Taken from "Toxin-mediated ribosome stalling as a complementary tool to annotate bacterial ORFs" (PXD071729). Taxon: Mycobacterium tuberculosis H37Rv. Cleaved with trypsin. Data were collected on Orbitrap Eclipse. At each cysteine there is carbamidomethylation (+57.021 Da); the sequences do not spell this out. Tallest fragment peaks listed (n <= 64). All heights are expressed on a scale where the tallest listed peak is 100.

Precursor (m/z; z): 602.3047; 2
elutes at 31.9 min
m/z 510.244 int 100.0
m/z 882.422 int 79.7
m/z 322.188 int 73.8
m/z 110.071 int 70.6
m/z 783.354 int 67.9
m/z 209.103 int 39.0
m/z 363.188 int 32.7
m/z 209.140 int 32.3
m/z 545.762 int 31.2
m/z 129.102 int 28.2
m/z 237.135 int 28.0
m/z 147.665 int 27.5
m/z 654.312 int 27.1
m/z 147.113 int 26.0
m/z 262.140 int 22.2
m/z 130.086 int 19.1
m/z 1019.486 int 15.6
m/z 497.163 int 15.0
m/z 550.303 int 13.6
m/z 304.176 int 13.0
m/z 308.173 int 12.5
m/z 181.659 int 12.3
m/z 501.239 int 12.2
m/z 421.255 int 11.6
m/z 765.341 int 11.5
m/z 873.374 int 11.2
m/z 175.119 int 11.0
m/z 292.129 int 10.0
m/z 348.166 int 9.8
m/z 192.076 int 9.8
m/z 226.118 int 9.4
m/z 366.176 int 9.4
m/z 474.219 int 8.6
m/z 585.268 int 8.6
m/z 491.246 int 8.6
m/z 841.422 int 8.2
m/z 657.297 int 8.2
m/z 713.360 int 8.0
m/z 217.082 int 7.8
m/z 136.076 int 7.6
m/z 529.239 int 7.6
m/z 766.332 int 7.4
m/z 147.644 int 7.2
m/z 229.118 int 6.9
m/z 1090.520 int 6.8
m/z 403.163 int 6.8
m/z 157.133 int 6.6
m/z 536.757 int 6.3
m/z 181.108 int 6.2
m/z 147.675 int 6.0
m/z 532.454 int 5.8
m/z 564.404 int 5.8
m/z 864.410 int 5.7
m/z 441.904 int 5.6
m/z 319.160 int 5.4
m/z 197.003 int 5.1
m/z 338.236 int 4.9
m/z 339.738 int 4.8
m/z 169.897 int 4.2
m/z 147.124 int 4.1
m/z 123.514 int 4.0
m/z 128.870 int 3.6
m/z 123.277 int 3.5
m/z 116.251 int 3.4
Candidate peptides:
- IAHVEYQTDK, almost certain
Modifications: none; Calculated mass: 1202.5932 Da; Precursor error: +1.4 ppm; Matched intensity: 82%; Bond coverage: 9 of 9; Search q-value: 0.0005; Protein's organism: Mycobacterium tuberculosis; Termini: one end was not made by the enzyme; Order taken from the database: none
Fragment ions:
y8 2+: 510.244
y7: 882.422
b3: 322.188
imm. H: 110.071
y6: 783.354
internal AH: 209.103
y3: 363.188
internal HV-CO: 209.140
y9 2+: 545.762
y1-H2O: 129.102
internal HV: 237.135
y5: 654.312
y1: 147.113
y2: 262.140
y1-NH3: 130.086
y8: 1019.486
b5: 550.303
b3-H2O: 304.176
internal AHV: 308.173
y8-H2O 2+: 501.239
b4: 421.255
y6-H2O: 765.341
internal YQ: 292.129
internal HVE-H2O: 348.166
internal HVE: 366.176
y4-NH3: 474.219
y4: 491.246
b7: 841.422
b6: 713.360
internal TD: 217.082
imm. Y: 136.076
internal HVEY: 529.239
y6-NH3: 766.332
internal VE: 229.118
y9: 1090.520
a2: 157.133
y9-H2O 2+: 536.757
internal AH-CO: 181.108
y7-H2O: 864.410